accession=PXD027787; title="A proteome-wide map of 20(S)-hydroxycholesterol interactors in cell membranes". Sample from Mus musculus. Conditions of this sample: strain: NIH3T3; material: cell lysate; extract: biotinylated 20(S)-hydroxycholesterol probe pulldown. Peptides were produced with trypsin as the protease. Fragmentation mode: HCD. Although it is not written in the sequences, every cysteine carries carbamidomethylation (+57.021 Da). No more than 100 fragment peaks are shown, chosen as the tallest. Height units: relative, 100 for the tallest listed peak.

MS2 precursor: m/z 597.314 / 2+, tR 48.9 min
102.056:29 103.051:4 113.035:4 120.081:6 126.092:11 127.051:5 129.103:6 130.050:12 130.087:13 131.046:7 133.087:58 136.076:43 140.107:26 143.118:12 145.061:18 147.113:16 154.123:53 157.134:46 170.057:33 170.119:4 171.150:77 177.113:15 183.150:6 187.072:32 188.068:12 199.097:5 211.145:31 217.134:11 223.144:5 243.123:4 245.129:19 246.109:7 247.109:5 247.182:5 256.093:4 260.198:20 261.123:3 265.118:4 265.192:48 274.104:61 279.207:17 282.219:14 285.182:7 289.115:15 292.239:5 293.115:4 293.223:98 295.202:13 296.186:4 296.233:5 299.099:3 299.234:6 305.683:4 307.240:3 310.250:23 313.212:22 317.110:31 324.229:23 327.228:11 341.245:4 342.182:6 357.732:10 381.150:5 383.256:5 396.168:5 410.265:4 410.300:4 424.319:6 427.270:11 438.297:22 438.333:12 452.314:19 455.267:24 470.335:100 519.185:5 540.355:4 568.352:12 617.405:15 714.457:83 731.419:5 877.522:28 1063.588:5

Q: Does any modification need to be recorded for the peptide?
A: Yes; carbamylation on the N-terminus.

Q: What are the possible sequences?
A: {"(carb)-SGEYPFPLIK": 0.85}

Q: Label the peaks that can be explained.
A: imm E (102.056), a1 (103.051), imm F (120.081), y1-H2O (129.103), y1-NH3 (130.087), b1 (131.046), imm Y (136.076), y1 (147.113), b2-H2O (170.057), b2 (188.068), y2 (260.198), a3 (289.115), b3-H2O (299.099), b3 (317.110), internal-PLI (324.229), internal-PFP (342.182), y6²⁺ (357.732), internal-PFPL (455.267), y4 (470.335), internal-PFPLI (568.352), y5 (617.405), y6 (714.457), y7 (877.522), y9 (1063.588)

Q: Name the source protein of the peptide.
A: Medium-chain specific acyl-CoA dehydrogenase, mitochondrial (Acadm, P45952), residues 70 to 79.

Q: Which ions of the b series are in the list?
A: b1, b2 and b3.

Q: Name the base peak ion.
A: m/z 470.335 = y4; the last 4 residues (PLIK), charge 1+.